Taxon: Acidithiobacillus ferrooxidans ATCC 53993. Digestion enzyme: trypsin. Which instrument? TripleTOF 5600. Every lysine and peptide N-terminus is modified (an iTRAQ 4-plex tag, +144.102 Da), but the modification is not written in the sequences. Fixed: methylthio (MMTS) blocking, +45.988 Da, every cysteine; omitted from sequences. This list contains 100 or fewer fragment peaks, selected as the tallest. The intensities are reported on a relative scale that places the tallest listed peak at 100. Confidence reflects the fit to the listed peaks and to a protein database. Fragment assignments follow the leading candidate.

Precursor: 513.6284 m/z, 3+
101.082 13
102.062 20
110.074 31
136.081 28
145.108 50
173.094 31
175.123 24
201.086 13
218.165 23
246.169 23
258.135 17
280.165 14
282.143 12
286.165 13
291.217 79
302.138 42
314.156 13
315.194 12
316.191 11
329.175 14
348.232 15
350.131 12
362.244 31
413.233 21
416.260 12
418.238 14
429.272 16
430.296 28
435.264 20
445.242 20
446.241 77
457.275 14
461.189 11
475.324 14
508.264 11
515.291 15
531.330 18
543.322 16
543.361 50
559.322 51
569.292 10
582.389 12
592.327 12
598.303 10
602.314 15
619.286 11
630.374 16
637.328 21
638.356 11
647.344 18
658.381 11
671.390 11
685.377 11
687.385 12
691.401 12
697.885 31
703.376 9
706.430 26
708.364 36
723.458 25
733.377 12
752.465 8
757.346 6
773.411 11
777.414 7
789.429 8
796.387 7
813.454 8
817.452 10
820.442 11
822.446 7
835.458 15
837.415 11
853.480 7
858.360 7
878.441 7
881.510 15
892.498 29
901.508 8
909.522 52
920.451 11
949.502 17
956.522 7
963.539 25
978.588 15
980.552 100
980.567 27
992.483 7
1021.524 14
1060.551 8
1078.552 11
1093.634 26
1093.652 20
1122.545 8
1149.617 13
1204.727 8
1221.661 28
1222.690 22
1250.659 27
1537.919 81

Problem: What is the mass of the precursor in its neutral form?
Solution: The m/z less the proton mass (1.00728), all multiplied by 3, is 1537.863 Da.

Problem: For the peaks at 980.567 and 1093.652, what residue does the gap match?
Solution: The spacing of 113.085 matches leucine or isoleucine (L/I), whose residue mass is 113.084.

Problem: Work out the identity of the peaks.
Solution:
| m/z | ion |
|---|---|
| 291.217 | y1+ +K |
| 723.458 | y4+ +YLR |
| 909.522 | y6+ +GE |
| 980.567 | y7+ +A |
| 1093.652 | y8+ +I |
| 1222.690 | y9+ +E |
| 446.241 | b3+ +TAE |
| 559.322 | b4+ +I |
| 687.385 | b6+ +AG |
| 430.296 | y2-NH3+ |
| 706.430 | y4-NH3+ |
| 892.498 | y6-NH3+ |
| 963.539 | y7-NH3+ |
| 638.356 | y10-H2O++ |
| 218.165 | a1+ |
| 418.238 | a3+ |
| 531.330 | a4+ |
| 145.108 | whole tag |

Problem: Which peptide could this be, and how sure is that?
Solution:
1) TAEIAGEYLRK, 99%